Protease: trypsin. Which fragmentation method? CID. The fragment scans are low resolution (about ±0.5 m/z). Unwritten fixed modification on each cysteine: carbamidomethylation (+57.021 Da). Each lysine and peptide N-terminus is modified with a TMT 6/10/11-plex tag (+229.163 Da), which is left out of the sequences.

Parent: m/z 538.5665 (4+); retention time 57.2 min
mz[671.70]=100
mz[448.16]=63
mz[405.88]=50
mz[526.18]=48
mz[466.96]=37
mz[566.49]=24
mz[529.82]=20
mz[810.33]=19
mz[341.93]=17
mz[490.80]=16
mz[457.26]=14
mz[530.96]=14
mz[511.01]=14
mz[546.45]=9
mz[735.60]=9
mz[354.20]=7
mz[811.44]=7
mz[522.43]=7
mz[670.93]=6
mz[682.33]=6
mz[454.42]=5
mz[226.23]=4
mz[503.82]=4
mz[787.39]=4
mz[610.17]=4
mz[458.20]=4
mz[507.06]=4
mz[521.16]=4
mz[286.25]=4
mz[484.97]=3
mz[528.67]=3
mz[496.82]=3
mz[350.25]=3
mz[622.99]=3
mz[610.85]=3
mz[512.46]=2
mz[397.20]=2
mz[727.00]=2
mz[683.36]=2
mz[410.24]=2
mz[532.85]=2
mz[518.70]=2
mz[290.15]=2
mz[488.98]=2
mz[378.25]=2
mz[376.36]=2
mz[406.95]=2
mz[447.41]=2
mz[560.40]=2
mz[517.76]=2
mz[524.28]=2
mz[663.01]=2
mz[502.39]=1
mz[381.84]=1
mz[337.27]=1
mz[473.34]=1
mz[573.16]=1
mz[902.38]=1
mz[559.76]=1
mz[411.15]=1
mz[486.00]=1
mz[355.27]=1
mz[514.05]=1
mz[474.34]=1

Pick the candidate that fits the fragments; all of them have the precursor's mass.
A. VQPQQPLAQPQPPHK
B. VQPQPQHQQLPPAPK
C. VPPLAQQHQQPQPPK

It is A, VQPQQPLAQPQPPHK. Matching b and y ions: 16 for A, 10 for B and 5 for C.

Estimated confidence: almost certain
Matched peaks: b4 2+ = 341.93, b5 2+ = 405.88, y10 3+ = 448.16, b2 = 457.26, b2 13C = 458.20, y6 2+ = 466.96, y11 3+ = 490.80, b7 2+ = 511.01, a3 = 526.18, b8 2+ = 546.45, y8 2+ = 566.49, y9 2+ = 622.99, y10 2+ = 671.70, b4 = 682.33, b4 13C = 683.36, y11 2+ = 735.60, b5 = 810.33, b5 13C = 811.44